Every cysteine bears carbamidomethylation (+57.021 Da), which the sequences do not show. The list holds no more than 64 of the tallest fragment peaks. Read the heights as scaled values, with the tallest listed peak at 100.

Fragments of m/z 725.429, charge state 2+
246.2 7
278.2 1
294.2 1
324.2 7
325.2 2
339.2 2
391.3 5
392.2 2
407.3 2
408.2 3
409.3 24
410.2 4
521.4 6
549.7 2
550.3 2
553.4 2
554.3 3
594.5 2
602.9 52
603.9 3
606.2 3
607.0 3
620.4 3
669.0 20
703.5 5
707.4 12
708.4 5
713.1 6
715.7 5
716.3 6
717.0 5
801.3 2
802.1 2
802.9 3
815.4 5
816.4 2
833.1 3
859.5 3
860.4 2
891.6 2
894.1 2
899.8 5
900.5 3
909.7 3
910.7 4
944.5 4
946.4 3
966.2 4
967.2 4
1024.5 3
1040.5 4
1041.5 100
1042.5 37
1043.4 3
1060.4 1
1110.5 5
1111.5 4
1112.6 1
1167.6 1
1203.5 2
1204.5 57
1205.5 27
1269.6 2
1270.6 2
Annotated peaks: y2 294.2, y3 407.3, y4 554.3, y6 815.4, y6++ 408.2, y7 944.5, y8 1041.5, y8++ 521.4, y9 1204.5, y9++ 602.9, y10++ 669.0, b2 246.2, b3 409.3, b10 1269.6, y8-NH3 1024.5, b3-H2O 391.3, precursor-H2O++ 716.3, b3 isotope 410.2, y6 isotope 816.4, y8 isotope 1042.5, y9 isotope 1205.5, b10 isotope 1270.6
Possible peptides:
* IK[Label:2H(4)]YPENFFLLR[Label:13C(6)]: 99%
Calculated mass: 1448.8425 Da
Backbone bonds with an ion: 9 of 10
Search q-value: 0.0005
Order taken from the database: N6-F7

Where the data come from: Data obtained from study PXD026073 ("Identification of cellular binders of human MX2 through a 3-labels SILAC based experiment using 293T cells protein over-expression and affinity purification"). Origin (species): Homo sapiens. Experimental condition: strain: 293T; material: cell lysate; extract: streptavidin affinity purification. The proteins had been digested by trypsin. Spectrometer: LTQ Orbitrap Velos. Fragment tolerance: 0.5 m/z.